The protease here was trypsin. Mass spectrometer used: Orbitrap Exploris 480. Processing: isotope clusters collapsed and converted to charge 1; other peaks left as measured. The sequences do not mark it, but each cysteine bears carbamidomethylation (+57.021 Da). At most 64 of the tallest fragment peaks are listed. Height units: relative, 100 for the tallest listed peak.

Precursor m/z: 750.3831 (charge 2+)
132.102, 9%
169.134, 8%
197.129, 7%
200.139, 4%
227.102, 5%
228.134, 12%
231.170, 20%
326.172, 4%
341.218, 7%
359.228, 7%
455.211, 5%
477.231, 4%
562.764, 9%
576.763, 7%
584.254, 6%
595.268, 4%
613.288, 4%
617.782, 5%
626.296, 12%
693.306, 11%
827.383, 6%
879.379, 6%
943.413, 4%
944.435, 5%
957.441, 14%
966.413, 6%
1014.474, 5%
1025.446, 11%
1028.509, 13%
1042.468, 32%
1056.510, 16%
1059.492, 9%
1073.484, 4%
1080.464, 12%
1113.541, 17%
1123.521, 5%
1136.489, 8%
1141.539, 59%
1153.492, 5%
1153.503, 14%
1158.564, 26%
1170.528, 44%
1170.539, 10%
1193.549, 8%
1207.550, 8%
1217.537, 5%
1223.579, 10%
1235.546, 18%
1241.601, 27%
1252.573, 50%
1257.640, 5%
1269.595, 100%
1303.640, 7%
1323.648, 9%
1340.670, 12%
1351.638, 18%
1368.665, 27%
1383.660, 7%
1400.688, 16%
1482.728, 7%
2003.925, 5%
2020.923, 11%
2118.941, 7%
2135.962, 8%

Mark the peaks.
* 132.102 = y_1
* 231.170 = y_2
* 359.228 = y_3
* 1303.640 = y_11
* 1400.688 = y_12
* 197.129 = b_2
* 326.172 = b_3
* 455.211 = b_4
* 584.254 = b_5
* 827.383 = b_7
* 1042.468 = b_9
* 1141.539 = b_10
* 1269.595 = b_11
* 1368.665 = b_12
* 341.218 = y_3-H2O
* 1383.660 = y_12-NH3
* 1025.446 = b_9-NH3
* 1123.521 = b_10-H2O
* 562.764 = b_10-NH3^2
* 1252.573 = b_11-NH3
* 626.296 = b_11-H2O^2
* 1351.638 = b_12-NH3
* 169.134 = a_2
* 1014.474 = a_9
* 1113.541 = a_10
* 1241.601 = a_11
* 1340.670 = a_12
* 200.139 = internal-VQ-CO
* 227.102 = internal-PE
* 228.134 = internal-VQ
* 613.288 = internal-PEEEK

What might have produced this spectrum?
- VPEEEKDTNVQVL - confident, 99%

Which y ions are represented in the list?
y1, y2, y3, y11 and y12.